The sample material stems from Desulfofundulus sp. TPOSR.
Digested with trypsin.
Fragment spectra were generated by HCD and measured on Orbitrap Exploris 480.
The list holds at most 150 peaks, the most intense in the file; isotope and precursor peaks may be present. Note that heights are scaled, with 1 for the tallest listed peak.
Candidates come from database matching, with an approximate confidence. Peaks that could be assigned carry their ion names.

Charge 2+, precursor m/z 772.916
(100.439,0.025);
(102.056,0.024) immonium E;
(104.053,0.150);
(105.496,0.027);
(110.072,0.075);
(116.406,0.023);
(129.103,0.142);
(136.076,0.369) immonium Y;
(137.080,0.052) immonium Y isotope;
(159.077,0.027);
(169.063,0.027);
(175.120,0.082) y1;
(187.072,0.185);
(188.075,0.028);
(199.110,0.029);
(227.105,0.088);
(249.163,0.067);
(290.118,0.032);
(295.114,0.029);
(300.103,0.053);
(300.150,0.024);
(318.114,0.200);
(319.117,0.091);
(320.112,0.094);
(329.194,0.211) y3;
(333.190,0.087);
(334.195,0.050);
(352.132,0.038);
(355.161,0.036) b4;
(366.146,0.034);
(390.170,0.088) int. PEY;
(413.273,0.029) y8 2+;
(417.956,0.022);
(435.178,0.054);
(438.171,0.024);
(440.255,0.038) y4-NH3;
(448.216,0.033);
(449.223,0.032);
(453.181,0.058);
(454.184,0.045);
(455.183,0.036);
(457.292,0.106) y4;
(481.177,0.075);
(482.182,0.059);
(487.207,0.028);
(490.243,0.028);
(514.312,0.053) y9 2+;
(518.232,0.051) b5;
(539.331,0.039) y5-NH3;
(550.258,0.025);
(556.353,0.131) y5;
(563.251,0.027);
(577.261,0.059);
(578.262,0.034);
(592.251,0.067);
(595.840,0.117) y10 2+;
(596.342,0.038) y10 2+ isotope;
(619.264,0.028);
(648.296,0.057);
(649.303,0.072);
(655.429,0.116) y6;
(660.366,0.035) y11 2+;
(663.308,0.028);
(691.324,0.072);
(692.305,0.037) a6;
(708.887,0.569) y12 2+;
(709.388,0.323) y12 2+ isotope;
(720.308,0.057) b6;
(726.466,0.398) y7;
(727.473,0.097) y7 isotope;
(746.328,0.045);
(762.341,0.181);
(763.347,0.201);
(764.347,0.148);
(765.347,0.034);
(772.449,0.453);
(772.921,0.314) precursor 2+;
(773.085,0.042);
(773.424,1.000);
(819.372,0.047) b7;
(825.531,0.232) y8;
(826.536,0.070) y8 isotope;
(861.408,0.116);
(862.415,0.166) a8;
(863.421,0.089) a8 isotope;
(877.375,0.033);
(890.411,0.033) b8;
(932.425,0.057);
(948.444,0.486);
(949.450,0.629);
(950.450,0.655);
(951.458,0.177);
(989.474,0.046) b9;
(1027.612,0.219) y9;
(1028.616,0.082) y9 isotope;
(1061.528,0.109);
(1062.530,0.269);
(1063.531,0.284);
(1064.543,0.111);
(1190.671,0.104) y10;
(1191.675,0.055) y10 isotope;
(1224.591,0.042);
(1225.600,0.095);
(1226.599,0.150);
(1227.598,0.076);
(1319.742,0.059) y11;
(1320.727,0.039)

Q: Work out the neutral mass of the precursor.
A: Taking the proton mass 1.00728 off the m/z and then multiplying by 2 gives 1543.817 Da.

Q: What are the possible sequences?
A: GAPEYW(+15.99)VAVVKPGR - 90%